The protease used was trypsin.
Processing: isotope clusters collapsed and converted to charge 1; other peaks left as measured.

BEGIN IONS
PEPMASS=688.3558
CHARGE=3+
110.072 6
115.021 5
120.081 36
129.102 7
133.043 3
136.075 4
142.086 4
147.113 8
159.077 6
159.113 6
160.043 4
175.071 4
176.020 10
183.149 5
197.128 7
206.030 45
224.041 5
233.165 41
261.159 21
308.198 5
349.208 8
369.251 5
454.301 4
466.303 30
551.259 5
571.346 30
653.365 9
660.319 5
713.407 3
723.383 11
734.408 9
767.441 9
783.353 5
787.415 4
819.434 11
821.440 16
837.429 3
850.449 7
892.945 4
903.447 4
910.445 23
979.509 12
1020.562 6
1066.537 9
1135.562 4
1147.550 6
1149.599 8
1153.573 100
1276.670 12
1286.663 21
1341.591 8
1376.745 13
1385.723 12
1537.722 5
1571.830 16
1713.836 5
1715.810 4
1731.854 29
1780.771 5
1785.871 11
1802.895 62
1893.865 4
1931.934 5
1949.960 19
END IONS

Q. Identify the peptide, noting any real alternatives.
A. LFAC[Carbamidomethyl]SVVHEGLHNHLTTK [99%]

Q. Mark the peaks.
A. 110.072 H immonium; 120.081 F immonium; 129.102 y1-H2O; 133.043 C(cam) immonium; 147.113 y1; 233.165 a2; 261.159 b2; 349.208 y3; 660.319 b6-H2O; 850.449 y7; 892.945 y16-H2O²⁺; 1020.562 y9; 1149.599 y10; 1286.663 y11; 1385.723 y12; 1571.830 y14; 1713.836 y15-H2O; 1731.854 y15; 1785.871 y16-NH3; 1802.895 y16; 1931.934 y17-H2O; 1949.960 y17